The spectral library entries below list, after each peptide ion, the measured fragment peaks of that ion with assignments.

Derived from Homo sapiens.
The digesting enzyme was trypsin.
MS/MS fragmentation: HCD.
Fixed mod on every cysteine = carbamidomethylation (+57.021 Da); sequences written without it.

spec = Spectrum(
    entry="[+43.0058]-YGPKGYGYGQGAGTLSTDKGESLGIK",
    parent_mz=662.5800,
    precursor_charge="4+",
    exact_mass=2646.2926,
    x=[185.164, 186.088, 187.144, 193.097, 197.127, 199.180, 201.122, 207.112, 210.025, 215.139, 218.147, 221.090, 226.118, 226.153, 227.174, 235.106, 243.108, 244.165, 260.195, 265.116, 269.123, 272.170, 278.112, 283.140, 287.136, 288.201, 293.112, 311.133, 317.216, 326.179, 335.170, 349.150, 364.149, 372.222, 382.204, 409.694, 489.243, 501.244, 517.336, 529.238, 543.285, 546.265, 548.621, 564.758, 567.800, 586.258, 591.272, 598.336, 612.284, 619.285, 622.270, 624.341, 631.328, 653.280, 664.311, 674.857, 689.398, 692.296, 693.314, 694.371, 703.387, 709.325, 721.333, 723.340, 731.314, 735.346, 738.889, 739.391, 748.336, 749.327, 758.397, 766.355, 767.414, 775.395, 800.376, 818.387, 822.923, 831.475, 842.420, 851.430, 854.460, 859.956, 860.438, 880.394, 884.380, 886.397, 894.382, 912.363, 946.511, 961.446, 962.482, 997.466, 1032.503, 1033.521, 1047.555, 1089.521, 1110.521, 1134.601, 1135.589, 1247.681],
    rel_int=[6, 23, 6, 33, 5, 7, 5, 8, 6, 6, 4, 20, 6, 8, 7, 19, 4, 4, 6, 13, 12, 15, 8, 5, 4, 19, 7, 16, 18, 6, 6, 5, 5, 5, 5, 13, 7, 4, 7, 13, 6, 4, 14, 7, 21, 15, 5, 46, 5, 5, 5, 21, 7, 5, 6, 5, 4, 18, 6, 6, 85, 5, 25, 21, 22, 5, 21, 21, 20, 28, 14, 22, 100, 24, 5, 23, 14, 17, 12, 20, 5, 28, 13, 5, 6, 11, 4, 10, 7, 6, 5, 6, 13, 5, 16, 5, 4, 42, 20, 7],
    ion=["", "int GQ", "int TL-CO", "int GY-CO", "int TL-H2O", "", "int LS", "", "", "int TL", "", "int GY", "", "int PK", "", "", "int GQG", "", "y2", "", "", "", "int GYG", "", "int GAGT", "", "", "", "y3", "", "", "int YGQ", "", "", "", "", "b4", "", "y5", "b5-NH3", "", "b5", "", "", "y11^2+", "b11^2+", "", "", "", "", "", "y12^2+", "", "", "", "y13^2+", "", "b6-NH3", "", "y14-H2O^2+", "y7", "b6", "", "", "", "", "y15^2+", "y15^2+ iso1", "b7-H2O", "b7-NH3", "y16-H2O^2+", "b7", "y16^2+", "", "", "", "y17-NH3^2+", "y8", "", "y18-NH3^2+", "", "y18^2+", "", "", "", "", "", "", "y9", "", "", "", "", "", "y10", "", "", "y11", "", "y12"]
)
How sure: very strong

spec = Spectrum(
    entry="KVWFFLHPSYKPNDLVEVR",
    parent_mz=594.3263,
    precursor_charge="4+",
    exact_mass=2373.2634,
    x=[110.072, 120.082, 127.087, 129.103, 132.081, 133.086, 136.076, 147.113, 155.082, 159.092, 166.061, 173.093, 175.120, 177.112, 183.077, 183.150, 185.093, 210.160, 211.145, 215.140, 228.171, 234.127, 235.119, 251.151, 274.188, 284.009, 286.156, 289.134, 292.167, 306.161, 310.177, 330.146, 334.155, 348.156, 355.071, 356.072, 398.221, 403.233, 471.259, 472.922, 474.266, 476.251, 479.771, 481.219, 502.300, 518.609, 535.303, 545.297, 590.070, 590.318, 590.571, 605.659, 615.385, 616.836, 654.349, 660.360, 660.854, 674.384, 687.335, 691.364, 699.875, 701.366, 703.369, 708.386, 708.881, 710.703, 711.036, 716.377, 716.710, 730.414, 731.372, 749.403, 764.907, 765.407, 766.387, 767.377, 768.417, 768.903, 777.410, 777.912, 778.401, 787.465, 793.474, 804.455, 821.472, 830.431, 833.952, 844.454, 845.446, 907.483, 941.507, 947.517, 958.536, 981.024, 981.522, 993.516, 1069.609, 1319.699, 1416.756, 1417.757],
    rel_int=[56, 17, 6, 93, 5, 15, 15, 7, 10, 11, 5, 5, 13, 5, 7, 18, 5, 4, 7, 7, 9, 6, 6, 11, 42, 5, 12, 5, 10, 13, 6, 8, 12, 8, 8, 10, 10, 13, 17, 26, 27, 14, 11, 12, 23, 9, 7, 8, 16, 29, 20, 11, 19, 7, 15, 10, 7, 5, 6, 6, 5, 8, 7, 6, 100, 13, 19, 33, 53, 10, 12, 13, 5, 6, 8, 5, 16, 6, 17, 20, 6, 5, 7, 8, 26, 6, 8, 10, 6, 18, 69, 8, 9, 12, 23, 6, 8, 4, 9, 11],
    ion=["Imm-H", "Imm-F", "", "", "", "", "Imm-Y", "", "", "Imm-W", "", "", "y1", "", "", "", "int PS", "b2-H2O", "b2-NH3", "", "b2", "", "int HP", "int LH", "y2", "", "int VW", "", "int YK", "int WF-CO", "", "int PSY-H2O", "int WF", "int PSY", "", "", "int FLH", "y3", "y8^2+", "y12^3+", "", "int PSYK", "b7^2+", "", "y4", "y13^3+", "y9^2+", "", "precursor-NH3^4+", "precursor-NH3^4+ iso1", "precursor-NH3^4+ iso2", "", "y5", "y10^2+", "y16^3+", "y11^2+", "", "", "", "b5-NH3", "y12-H2O^2+", "", "", "b5", "y12^2+", "", "", "y17^3+", "y17^3+ iso1", "y6", "", "y18^3+", "", "", "", "", "", "y13-NH3^2+", "y13^2+", "y13^2+ iso1", "", "", "a6", "b6-NH3", "b6", "", "y14^2+", "y7", "", "y15^2+", "y8", "", "b7", "y16^2+", "y16^2+ iso1", "", "y9", "y11", "y12", "y12 iso1"]
)
How sure: very strong

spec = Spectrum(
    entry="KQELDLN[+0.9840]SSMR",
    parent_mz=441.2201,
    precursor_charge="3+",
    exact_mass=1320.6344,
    x=[112.088, 116.071, 120.081, 129.066, 129.103, 143.082, 155.119, 157.062, 157.109, 158.094, 173.129, 174.070, 175.120, 183.114, 187.145, 191.086, 195.114, 197.130, 197.166, 199.109, 201.124, 203.067, 205.099, 212.105, 215.141, 222.125, 225.125, 228.136, 229.120, 239.152, 240.099, 240.135, 241.083, 252.618, 257.162, 258.110, 258.161, 289.135, 296.199, 306.161, 308.162, 340.151, 351.168, 354.171, 355.164, 358.160, 368.196, 369.182, 370.246, 371.195, 372.192, 375.183, 376.170, 386.207, 393.194, 402.249, 423.191, 444.207, 462.216, 463.206, 464.254, 468.209, 469.200, 480.227, 482.221, 482.278, 485.275, 486.224, 488.254, 490.208, 497.255, 499.290, 501.234, 530.309, 531.241, 549.253, 550.241, 559.236, 560.213, 561.225, 576.259, 577.244, 578.230, 579.293, 580.280, 586.325, 594.269, 595.255, 596.310, 597.304, 598.293, 614.318, 616.332, 659.354, 683.325, 684.348, 690.330, 692.356, 708.344, 727.403],
    rel_int=[2, 4, 4, 6, 32, 2, 2, 5, 4, 12, 8, 5, 53, 10, 9, 4, 4, 4, 5, 7, 17, 2, 2, 4, 4, 6, 4, 2, 14, 12, 5, 14, 4, 5, 14, 7, 2, 13, 2, 35, 2, 4, 5, 7, 6, 7, 12, 5, 5, 7, 6, 5, 2, 21, 60, 6, 4, 6, 7, 4, 5, 10, 5, 100, 4, 2, 4, 5, 2, 2, 4, 16, 5, 2, 2, 3, 2, 5, 10, 5, 13, 42, 16, 3, 2, 2, 18, 80, 7, 11, 2, 84, 5, 2, 2, 6, 11, 2, 5, 11],
    ion=["Imm-R-NH3", "", "b2-H2O^2+", "", "", "", "", "", "y1-H2O", "y1-NH3", "", "", "y1", "", "", "", "", "", "", "", "int LD-CO", "int N[+0.9840]S", "", "", "", "", "", "", "int LD", "b2-H2O", "int QE-H2O", "b2-NH3", "", "", "b2", "int QE", "", "y2-NH3", "", "y2", "", "", "", "", "", "", "b3-H2O", "b3-NH3", "", "int QEL", "", "y3-H2O", "y3-NH3", "b3", "y3", "", "", "", "y4-H2O", "", "", "", "", "y4", "", "", "", "int QELD", "", "", "", "b4", "", "", "", "", "", "", "", "", "", "y5-H2O", "y5-NH3", "", "", "a5", "", "y5", "b5-H2O", "", "", "b5", "", "", "", "", "y6-H2O", "", "y6", "b6"]
)
How sure: very strong

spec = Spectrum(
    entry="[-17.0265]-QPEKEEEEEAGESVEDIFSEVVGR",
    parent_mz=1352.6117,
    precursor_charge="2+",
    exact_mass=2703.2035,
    x=[129.102, 149.426, 175.119, 181.098, 195.113, 197.625, 209.092, 212.140, 217.701, 232.141, 240.134, 258.145, 259.093, 322.631, 331.209, 340.006, 355.160, 369.176, 374.388, 387.187, 430.277, 466.228, 498.218, 502.822, 507.063, 517.959, 541.335, 547.593, 549.263, 559.314, 567.275, 577.262, 595.273, 646.353, 678.304, 696.312, 706.294, 720.980, 724.314, 735.546, 793.421, 794.410, 810.570, 825.352, 835.340, 853.359, 888.494, 906.488, 964.379, 982.378, 1021.530, 1021.744, 1022.502, 1050.783, 1060.901, 1061.425, 1071.316, 1093.405, 1109.449, 1110.259, 1111.413, 1116.144, 1150.544, 1152.388, 1154.465, 1179.011, 1182.443, 1184.515, 1189.231, 1206.731, 1213.029, 1226.919, 1249.607, 1266.882, 1293.386, 1304.480, 1335.059, 1336.627, 1336.790, 1343.558, 1368.500, 1447.648, 1465.665, 1504.695, 1522.679, 1522.877, 1559.669, 1593.707, 1593.920, 1601.333, 1639.237, 1653.908, 1722.737, 1726.430, 1749.900, 1798.621, 1851.768, 1979.724, 1980.791, 1989.194],
    rel_int=[75, 9, 23, 18, 15, 8, 8, 11, 8, 72, 80, 21, 12, 8, 48, 8, 14, 24, 8, 23, 41, 30, 18, 8, 11, 9, 10, 8, 12, 19, 14, 79, 98, 73, 8, 12, 27, 8, 53, 11, 87, 17, 11, 8, 16, 36, 8, 95, 12, 22, 48, 8, 15, 8, 13, 8, 8, 19, 10, 9, 35, 7, 45, 8, 11, 8, 20, 11, 8, 8, 8, 12, 30, 10, 9, 9, 20, 84, 16, 38, 22, 14, 22, 11, 100, 24, 8, 91, 27, 9, 8, 9, 44, 8, 12, 23, 37, 9, 27, 12],
    ion=["", "", "y1", "a2", "", "", "b2", "", "", "y2", "", "", "", "", "y3", "", "", "int EKE-H2O", "", "int EKE", "y4", "b4", "", "", "", "", "", "", "", "", "a5", "b5-H2O", "b5", "y6", "", "", "", "", "b6", "", "y7", "", "", "", "b7-H2O", "b7", "y8-H2O", "", "", "", "y9", "", "", "", "", "", "", "", "", "", "", "", "", "", "", "", "", "", "", "", "", "", "", "", "", "", "", "", "", "", "", "", "", "", "", "", "", "", "", "", "", "", "", "", "", "", "", "", "", ""]
)
How sure: very strong